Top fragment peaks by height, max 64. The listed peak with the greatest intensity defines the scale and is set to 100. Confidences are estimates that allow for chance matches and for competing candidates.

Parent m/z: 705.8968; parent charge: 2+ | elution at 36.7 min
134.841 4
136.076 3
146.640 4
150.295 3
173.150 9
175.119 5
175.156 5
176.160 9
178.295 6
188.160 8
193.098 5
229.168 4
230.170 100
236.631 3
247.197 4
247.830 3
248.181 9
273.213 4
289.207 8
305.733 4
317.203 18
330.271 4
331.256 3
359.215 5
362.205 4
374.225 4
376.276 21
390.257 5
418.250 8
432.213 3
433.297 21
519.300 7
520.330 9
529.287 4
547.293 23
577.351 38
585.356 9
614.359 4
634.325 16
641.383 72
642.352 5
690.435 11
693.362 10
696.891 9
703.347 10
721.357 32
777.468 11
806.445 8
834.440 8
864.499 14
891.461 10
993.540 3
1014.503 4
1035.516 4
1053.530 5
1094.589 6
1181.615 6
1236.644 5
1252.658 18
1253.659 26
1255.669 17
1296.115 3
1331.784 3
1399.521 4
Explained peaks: whole tag 230.17, y(4) 577.35, b(5) 721.36, b(3) 547.29, y(1) 376.28, y(2) 433.30, b(1) 317.20, b(4) 634.33, y(7) 864.50, y(6) 777.47, y(5) 690.44, b(5)-H2O 703.35, a(5) 693.36, b(7) 891.46, prec-H2O²⁺ 696.89, y(3) 520.33, b(6) 834.44, b(2) 418.25, a(6) 806.45, a(1) 289.21, a(3) 519.30, y(9) 1094.59, a(2) 390.26, b(9) 1035.52, b(3)-H2O 529.29, y(8) 993.54
Assignment: [TMT6plex]-STESSIGSGK[TMT6plex]
ID confidence: 0.99
Modified residues: a TMT 6/10/11-plex tag on the N-terminus and a TMT 6/10/11-plex tag on K10
Elemental formula: C53[13C]8H105N13[15N]2O22
Monoisotopic mass: 1409.7768 Da
Bonds covered: 9 of 9
Protein: Adhesion G protein-coupled receptor L3 (Adgrl3, Q80TS3)
Position in protein: 1215-1224
Organism: Mus musculus
Measured neutral mass: 1409.779 Da
Residues whose order the peaks leave open: none

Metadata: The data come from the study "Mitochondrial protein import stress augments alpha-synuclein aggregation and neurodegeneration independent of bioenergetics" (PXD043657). The origin of the sample is Mus musculus. The enzyme used for digestion was trypsin. The peptides were measured on Orbitrap Fusion Lumos.